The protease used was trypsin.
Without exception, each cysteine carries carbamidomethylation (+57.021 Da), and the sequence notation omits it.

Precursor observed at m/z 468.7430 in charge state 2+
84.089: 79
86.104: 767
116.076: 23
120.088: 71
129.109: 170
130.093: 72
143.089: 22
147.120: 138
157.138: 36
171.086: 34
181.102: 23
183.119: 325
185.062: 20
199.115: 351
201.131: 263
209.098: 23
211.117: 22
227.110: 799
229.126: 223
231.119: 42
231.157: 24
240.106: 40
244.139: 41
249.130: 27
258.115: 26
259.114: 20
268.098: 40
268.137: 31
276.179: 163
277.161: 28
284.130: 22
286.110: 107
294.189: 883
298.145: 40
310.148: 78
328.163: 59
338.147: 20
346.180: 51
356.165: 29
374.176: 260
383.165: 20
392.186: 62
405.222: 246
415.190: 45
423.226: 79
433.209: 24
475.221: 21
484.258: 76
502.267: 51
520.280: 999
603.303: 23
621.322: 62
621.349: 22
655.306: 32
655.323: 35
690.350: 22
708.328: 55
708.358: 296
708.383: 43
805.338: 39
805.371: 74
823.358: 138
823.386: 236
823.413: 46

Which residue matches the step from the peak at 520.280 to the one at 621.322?
The peaks are 101.042 apart, matching threonine (T) with residue mass 101.048.

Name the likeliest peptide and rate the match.
  LDSTPEFK, confident, 99%

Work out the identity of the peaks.
b3-H2O = 298.145 | y3 = 423.226 | TPEF internal = 475.221 | y4-H2O = 502.267 | y4 = 520.280 | y5 = 621.322 | y6-H2O = 690.350 | y6 = 708.358 | y7-H2O = 805.371 | y7 = 823.386

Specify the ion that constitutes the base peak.
m/z 520.280 is identified as y4, representing the last 4 residues (PEFK), charge 1+.

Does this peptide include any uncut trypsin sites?
No site was missed.

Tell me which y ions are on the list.
y3, y4, y5, y6 and y7.